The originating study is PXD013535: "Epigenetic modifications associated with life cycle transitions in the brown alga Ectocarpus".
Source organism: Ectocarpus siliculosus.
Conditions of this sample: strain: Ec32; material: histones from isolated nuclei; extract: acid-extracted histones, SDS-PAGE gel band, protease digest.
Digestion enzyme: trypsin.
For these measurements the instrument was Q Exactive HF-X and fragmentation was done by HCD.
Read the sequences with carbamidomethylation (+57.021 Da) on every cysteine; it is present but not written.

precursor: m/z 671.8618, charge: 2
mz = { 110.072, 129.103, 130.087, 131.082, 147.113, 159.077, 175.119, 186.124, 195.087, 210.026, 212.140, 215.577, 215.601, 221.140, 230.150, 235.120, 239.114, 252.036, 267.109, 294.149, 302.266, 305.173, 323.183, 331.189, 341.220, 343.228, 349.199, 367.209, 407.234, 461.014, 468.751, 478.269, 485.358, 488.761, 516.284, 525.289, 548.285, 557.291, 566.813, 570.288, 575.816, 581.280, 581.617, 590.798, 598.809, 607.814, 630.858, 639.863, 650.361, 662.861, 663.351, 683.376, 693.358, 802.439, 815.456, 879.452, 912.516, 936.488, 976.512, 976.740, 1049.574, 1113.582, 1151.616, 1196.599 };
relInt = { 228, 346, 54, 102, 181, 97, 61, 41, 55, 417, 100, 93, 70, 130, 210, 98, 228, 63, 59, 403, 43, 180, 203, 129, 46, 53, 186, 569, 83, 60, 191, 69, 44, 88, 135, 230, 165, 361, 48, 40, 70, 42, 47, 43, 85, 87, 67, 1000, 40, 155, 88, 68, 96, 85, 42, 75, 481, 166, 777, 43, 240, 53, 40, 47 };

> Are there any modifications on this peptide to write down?
Reportable modification: yes; oxidation on M11.

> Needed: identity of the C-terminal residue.
Lysine [K].

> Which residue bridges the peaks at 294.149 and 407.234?
The gap is 113.085, which matches leucine or isoleucine (L/I), residue mass 113.084.

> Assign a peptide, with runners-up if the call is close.
1. KTHPSVSQAIM[Oxidation]K (prob. 99%)

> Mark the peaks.
639.863 → prec-CH4SO²⁺
976.512 → y9
367.209 → b3
912.516 → y9-CH4SO
294.149 → y2
557.291 → y10²⁺
129.103 → y1-H2O
1049.574 → b10
525.289 → b10²⁺
239.114 → internal-TH
110.072 → Imm-H
230.150 → b2
468.751 → b9²⁺
349.199 → b3-H2O
147.113 → y1
936.488 → b9
548.285 → y10-H2O²⁺
662.861 → prec-H2O²⁺
516.284 → b10-H2O²⁺
212.140 → b2-H2O
235.120 → internal-HP
693.358 → y6
488.761 → y9²⁺
663.351 → prec-NH3²⁺
607.814 → y11²⁺
598.809 → b11²⁺
407.234 → y3
879.452 → y8
575.816 → y11-CH4SO²⁺
478.269 → y4
130.087 → y1-NH3
1113.582 → y10
1196.599 → b11
650.361 → b6
570.288 → internal-PSVSQA